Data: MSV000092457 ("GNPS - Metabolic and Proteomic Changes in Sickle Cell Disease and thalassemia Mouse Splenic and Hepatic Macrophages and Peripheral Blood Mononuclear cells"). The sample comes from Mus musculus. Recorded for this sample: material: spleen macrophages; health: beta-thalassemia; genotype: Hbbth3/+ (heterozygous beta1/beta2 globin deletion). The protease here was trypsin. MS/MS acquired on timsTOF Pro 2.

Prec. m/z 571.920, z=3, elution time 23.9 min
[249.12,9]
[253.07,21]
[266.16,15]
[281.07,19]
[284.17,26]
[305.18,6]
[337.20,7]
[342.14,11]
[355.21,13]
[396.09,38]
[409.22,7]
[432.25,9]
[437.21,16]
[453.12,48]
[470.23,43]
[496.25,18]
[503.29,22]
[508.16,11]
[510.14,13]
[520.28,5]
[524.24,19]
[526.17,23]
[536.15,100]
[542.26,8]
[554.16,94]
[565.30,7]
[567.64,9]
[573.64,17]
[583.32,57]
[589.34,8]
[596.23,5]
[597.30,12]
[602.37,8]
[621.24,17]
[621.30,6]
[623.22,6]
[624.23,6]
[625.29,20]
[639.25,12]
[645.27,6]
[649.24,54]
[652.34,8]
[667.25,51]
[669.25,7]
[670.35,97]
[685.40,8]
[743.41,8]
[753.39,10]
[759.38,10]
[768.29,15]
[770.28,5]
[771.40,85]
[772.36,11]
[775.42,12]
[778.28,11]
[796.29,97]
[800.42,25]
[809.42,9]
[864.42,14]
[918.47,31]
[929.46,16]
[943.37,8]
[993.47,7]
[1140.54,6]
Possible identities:
#1 C(+39.99)HDGTLEFTSIDAHK (likely, 75%)
Fragment ions:
249.12	internal-FT
253.07	a2
266.16	y2-H2O
281.07	b2
284.17	y2
337.20	y3-H2O
355.21	y3
396.09	b3
453.12	b4
470.23	y4
526.17	a5
536.15	b5-H2O
554.16	b5
565.30	y5-H2O
583.32	y5
639.25	a6
649.24	b6-H2O
652.34	y6-H2O
667.25	b6
670.35	y6
753.39	y7-H2O
768.29	a7
771.40	y7
778.28	b7-H2O
796.29	b7
918.47	y8
943.37	b8